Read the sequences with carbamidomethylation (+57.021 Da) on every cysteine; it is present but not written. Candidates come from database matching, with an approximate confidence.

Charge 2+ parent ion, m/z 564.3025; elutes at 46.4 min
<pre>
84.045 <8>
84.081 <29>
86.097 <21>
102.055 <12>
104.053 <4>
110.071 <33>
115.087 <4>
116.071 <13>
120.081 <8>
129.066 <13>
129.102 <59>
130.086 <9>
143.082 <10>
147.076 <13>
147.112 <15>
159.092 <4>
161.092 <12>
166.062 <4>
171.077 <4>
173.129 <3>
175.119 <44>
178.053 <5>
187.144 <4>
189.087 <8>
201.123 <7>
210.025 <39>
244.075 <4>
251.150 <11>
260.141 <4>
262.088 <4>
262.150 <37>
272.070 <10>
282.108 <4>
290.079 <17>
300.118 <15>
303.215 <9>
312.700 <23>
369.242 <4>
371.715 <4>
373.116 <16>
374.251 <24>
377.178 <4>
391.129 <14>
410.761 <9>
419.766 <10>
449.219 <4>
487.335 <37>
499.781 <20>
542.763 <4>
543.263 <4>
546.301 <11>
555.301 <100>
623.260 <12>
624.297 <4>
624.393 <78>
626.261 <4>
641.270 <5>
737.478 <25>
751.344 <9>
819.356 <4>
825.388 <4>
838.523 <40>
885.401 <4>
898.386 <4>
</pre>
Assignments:
E-H2O immonium 84.045
K-NH3 immonium 84.081
L/I immonium 86.097
a(1)+ 102.055
H immonium 110.071
y(1)+ 175.119
internal IH 251.150
a(2)+ 262.088
b(2)-H2O+ 272.070
b(2)+ 290.079
y(2)+ 303.215
y(5)++ 312.700
y(6)++ 369.242
b(3)-H2O+ 373.116
y(3)+ 374.251
b(3)+ 391.129
y(7)-H2O++ 410.761
y(7)++ 419.766
y(4)+ 487.335
y(8)++ 499.781
precursor-H2O++ 555.301
b(5)-H2O+ 623.260
y(5)+ 624.393
b(5)+ 641.270
y(6)+ 737.478
b(7)+ 825.388
y(7)+ 838.523
Rank 1: ECTIHLAKR, 0.99
PTMs: only the fixed ones
Calculated monoisotopic mass: 1126.5917 Da
Share of listed intensity explained: 63%
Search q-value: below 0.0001
Protein's organism: Drosophila melanogaster
Precursor neutral mass: 1126.590 Da
Stretches of unproven order: none

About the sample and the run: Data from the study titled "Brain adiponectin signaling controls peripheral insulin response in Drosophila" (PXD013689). organism=Drosophila melanogaster. Sample details: material: whole larvae lysate; extract: anti-Myc immunoprecipitation. The proteins were cleaved with trypsin. Note that the instrument was Q Exactive.